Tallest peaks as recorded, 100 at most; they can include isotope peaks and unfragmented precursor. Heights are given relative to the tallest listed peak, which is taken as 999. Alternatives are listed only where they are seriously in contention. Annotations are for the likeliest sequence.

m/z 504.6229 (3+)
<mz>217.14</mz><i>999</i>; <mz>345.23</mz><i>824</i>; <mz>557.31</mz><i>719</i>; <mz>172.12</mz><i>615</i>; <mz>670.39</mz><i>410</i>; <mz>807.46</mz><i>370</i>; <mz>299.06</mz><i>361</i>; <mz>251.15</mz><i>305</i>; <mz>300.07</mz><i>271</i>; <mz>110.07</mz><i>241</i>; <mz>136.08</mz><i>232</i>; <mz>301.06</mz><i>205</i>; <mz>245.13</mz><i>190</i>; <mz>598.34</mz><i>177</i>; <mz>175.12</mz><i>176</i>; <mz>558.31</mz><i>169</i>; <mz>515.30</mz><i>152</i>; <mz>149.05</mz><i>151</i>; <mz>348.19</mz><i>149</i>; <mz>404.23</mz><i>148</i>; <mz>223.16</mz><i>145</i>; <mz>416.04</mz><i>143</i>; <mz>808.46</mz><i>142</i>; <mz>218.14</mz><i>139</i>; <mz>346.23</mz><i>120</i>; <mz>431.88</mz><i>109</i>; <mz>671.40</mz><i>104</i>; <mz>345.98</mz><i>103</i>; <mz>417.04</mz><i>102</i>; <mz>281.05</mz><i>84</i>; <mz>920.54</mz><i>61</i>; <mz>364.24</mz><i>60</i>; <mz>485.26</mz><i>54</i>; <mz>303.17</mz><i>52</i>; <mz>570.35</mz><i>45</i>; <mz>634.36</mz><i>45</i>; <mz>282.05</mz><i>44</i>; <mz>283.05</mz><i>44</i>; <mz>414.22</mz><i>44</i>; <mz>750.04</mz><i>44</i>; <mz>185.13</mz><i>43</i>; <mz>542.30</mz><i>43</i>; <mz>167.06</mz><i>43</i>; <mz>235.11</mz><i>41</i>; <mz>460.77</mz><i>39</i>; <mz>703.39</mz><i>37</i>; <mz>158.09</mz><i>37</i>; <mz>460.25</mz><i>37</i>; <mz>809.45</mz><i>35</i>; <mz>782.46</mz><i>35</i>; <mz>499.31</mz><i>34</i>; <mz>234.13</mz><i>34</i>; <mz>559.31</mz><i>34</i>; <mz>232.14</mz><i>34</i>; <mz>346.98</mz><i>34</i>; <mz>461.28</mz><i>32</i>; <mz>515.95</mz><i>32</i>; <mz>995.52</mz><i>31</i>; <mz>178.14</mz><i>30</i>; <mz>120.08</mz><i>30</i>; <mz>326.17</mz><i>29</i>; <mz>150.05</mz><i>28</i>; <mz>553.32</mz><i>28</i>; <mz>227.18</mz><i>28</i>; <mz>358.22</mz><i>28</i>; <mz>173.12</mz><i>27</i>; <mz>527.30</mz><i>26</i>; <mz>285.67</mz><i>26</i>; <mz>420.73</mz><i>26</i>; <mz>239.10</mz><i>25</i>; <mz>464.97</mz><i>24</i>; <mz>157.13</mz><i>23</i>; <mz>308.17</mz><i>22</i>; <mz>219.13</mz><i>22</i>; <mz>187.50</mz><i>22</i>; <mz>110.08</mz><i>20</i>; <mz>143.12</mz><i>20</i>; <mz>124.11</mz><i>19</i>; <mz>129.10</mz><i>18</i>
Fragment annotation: 110.07 H immonium, 136.08 Y immonium, 157.13 LA-CO internal, 158.09 y1-NH3, 175.12 y1, 185.13 LA internal, 217.14 a2, 218.14 a2 isotope, 223.16 LH-CO internal, 227.18 IL internal, 232.14 y2, 235.11 AY internal, 245.13 b2, 251.15 LH internal, 326.17 LPD internal, 345.23 y3, 346.23 y3 isotope, 348.19 LAY internal, 358.22 b3, 364.24 LHL internal, 404.23 y7²⁺, 414.22 YLH internal, 460.25 y4, 460.77 y8²⁺, 461.28 ILAY internal, 485.26 AYLH internal, 542.30 y9²⁺, 557.31 y5, 558.31 y5 isotope, 634.36 y11²⁺, 670.39 y6, 671.40 y6 isotope, 807.46 y7, 808.46 y7 isotope, 920.54 y8
Proposed peptides:
1. MILAYLHLPDLGR (high, 99%)
PTMs: none | Precursor error: +9.2 ppm | Intensity explained: 64% | From protein: F-box only protein 10 (FBXO10, Q9UK96) | Organism: Homo sapiens | Measured neutral mass: 1510.847 Da | Stretches of unproven order: M1-I2

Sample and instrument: Biological source: Homo sapiens. The peptides come from proteins digested with trypsin. Fragmentation used: HCD.